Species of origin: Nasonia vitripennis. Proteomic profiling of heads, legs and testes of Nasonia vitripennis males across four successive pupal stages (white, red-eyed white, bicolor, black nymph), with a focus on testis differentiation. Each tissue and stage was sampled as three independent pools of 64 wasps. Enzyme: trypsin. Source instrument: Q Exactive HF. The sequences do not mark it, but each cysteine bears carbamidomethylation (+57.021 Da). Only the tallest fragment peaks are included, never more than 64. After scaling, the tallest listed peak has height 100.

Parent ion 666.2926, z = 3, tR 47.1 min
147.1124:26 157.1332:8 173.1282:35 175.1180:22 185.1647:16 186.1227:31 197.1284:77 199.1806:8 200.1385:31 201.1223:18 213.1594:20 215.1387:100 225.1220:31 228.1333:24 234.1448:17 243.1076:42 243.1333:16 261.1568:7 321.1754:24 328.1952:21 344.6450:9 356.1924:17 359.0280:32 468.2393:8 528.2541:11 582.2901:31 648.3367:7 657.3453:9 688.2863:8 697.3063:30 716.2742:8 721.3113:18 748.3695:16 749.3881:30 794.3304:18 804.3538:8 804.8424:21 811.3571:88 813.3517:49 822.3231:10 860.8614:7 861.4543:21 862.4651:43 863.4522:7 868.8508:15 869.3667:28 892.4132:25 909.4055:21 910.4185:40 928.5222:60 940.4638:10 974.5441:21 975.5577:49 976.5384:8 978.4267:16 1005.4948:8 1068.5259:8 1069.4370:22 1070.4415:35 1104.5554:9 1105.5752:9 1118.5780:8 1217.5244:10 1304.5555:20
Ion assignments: 147.11 y1 +K | 234.14 y2 +S | 321.18 y3 +S | 468.24 y4 +F | 582.29 y5 +N | 697.31 y6 +D | 811.36 y7 +N | 910.42 y8 +V | 1070.44 y9 +C | 1217.52 y10 +F | 1304.56 y11 +S | 721.31 y12 2+ +H | 813.35 y14 2+ +PS | 243.13 b2 +EI | 794.33 y7-NH3 | 892.41 y8-H2O | 804.35 y14-H2O 2+ | 804.84 y14-NH3 2+ | 869.37 y15-NH3 2+ | 225.12 b2-H2O | 909.41 b8-H2O | 1069.44 b9-H2O | 215.14 a2
Top hit: EIEPSHSFCVNDNFSSK 99%
Modifications: only the fixed ones | Formula: C85H125N23O31S | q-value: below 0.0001 | Species: Nasonia vitripennis | Observed mass: 1995.856 Da | Order not fixed by the main ion series: E1-I2, P4-S5